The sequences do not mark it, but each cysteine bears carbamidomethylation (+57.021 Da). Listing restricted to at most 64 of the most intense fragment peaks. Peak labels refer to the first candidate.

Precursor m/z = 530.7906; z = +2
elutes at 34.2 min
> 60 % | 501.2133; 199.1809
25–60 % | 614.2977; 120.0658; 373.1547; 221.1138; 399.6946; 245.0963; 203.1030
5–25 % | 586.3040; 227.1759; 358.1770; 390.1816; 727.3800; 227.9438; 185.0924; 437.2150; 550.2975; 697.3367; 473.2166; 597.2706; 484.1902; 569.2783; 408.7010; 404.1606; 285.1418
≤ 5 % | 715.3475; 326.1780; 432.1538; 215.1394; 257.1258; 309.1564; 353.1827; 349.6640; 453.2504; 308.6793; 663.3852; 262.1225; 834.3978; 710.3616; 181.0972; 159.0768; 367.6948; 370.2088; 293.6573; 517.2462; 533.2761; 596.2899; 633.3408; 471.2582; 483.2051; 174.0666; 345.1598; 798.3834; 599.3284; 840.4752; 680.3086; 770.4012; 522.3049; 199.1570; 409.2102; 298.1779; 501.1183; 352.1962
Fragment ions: y1 (120.0658); y2 (221.1138); y7 (834.3978); b2 (227.1759); b4 (471.2582); b5 (599.3284); b6 (727.3800); b7 (840.4752); y2-H2O (203.1030); y7-CH4SO (770.4012); b4-H2O (453.2504); b6-CH4SO (663.3852); b6-NH3 (710.3616); a2 (199.1809); int. QQI (370.2088); int. PM[Oxidation]Q (373.1547); int. M[Oxidation]QQ (404.1606); int. PM[Oxidation]QQ (501.2133); int. M[Oxidation]QQI (517.2462); int. PM[Oxidation]QQI (614.2977); int. PM[Oxidation]QQIT (715.3475)
Top hit: LIPM[Oxidation]QQITT
Certainty: 99%
Mods: oxidation on M4; Molecular formula: C46H81N11O15S; Calculated monoisotopic mass: 1059.5634 Da; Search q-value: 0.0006; Order taken from the database: P3-M4

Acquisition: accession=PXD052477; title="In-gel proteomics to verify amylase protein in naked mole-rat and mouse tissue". The study's record names Mus musculus and Heterocephalus glaber. The peptides result from digestion with trypsin. Which instrument and fragmentation? Orbitrap Exploris 480 and HCD.